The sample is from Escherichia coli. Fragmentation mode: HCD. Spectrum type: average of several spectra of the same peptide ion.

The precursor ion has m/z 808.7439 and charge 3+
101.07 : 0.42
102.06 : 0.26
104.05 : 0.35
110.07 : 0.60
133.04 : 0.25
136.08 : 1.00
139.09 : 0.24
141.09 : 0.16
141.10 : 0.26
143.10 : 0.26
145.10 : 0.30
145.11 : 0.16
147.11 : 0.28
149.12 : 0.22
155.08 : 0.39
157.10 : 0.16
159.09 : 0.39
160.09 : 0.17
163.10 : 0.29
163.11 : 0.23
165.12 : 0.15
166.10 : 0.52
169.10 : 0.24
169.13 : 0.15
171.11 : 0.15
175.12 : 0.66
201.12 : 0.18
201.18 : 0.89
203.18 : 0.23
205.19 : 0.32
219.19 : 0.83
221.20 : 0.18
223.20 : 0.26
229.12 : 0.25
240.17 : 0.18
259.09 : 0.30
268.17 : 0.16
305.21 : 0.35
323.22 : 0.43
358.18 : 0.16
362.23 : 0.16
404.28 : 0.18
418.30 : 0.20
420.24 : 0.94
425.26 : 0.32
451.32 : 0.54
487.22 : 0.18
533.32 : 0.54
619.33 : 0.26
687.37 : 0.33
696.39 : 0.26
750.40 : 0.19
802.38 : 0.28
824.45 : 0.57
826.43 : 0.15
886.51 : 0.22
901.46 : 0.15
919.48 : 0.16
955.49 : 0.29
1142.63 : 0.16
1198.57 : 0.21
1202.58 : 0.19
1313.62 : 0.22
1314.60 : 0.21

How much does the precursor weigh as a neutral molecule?
First m/z − 1.00728, then × 3: 2423.210 Da.

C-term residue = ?
Residue: arginine (R).

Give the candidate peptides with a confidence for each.
[+304.2054]-DIYQMPGIAETVN[+0.9840]FDHIR
Confidence in the match: very strong
Lower-ranked matches: n/a

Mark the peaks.
| m/z | ion |
|---|---|
| 101.07 | imm. Q |
| 102.06 | imm. E |
| 104.05 | imm. M |
| 110.07 | imm. H |
| 136.08 | imm. Y |
| 175.12 | y1 |
| 268.17 | int(PGI) |
| 305.21 | cleaved tag |
| 420.24 | b1 |
| 425.26 | y3 |
| 533.32 | b2 |
| 687.37 | y5 |
| 696.39 | b3 |
| 802.38 | y6 |
| 824.45 | b4 |
| 901.46 | y7 |
| 955.49 | b5 |
| 1202.58 | y10 |